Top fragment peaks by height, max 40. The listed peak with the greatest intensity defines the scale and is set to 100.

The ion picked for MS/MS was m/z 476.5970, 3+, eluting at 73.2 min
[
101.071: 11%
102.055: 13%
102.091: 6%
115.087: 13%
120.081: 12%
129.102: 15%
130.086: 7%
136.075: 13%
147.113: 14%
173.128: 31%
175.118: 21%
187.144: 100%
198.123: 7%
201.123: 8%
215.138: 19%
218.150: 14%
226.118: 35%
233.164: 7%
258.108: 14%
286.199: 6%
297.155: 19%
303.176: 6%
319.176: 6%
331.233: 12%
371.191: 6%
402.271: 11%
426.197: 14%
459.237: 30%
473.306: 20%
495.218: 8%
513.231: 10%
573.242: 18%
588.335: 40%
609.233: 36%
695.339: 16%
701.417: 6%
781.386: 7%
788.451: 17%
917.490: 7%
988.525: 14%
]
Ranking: {"TIPQAESLDAALAK": "99%"}
PTMs: none
Molecular formula: C62H106N16O22
Backbone bonds with an ion: 11 of 13
Source protein: Adenylate kinase (adk, A0ABX6JBR7)
Residues whose order the peaks leave open: T1-I2, P3-Q4
Matched peaks: y(1) 147.113, y(2) 218.150, y(3) 331.233, y(4) 402.271, y(5) 473.306, y(6) 588.335, y(7) 701.417, y(8) 788.451, y(9) 917.490, y(10) 988.525, b(2) 215.138, y(1)-H2O 129.102, y(1)-NH3 130.086, y(2)-NH3 201.123, a(2) 187.144, internal-PQ-CO 198.123, internal-PQ 226.118, internal-DAA 258.108, internal-PQA 297.155, internal-LDAA 371.191, internal-PQAE 426.197, internal-PQAES 513.231, Q immonium 101.071, E immonium 102.055

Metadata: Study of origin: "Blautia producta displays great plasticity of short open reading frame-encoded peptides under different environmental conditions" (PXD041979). Sample from Blautia producta ATCC 27340 = DSM 2950. Conditions of this sample: strain: DSM 2950; genome: CP039126; material: cells; time: exponential phase; medium: YCFA; extract: low-molecular-weight fraction, basic depletion (ACN/TEAB). Digestion was done with trypsin. Ions fragmented via HCD.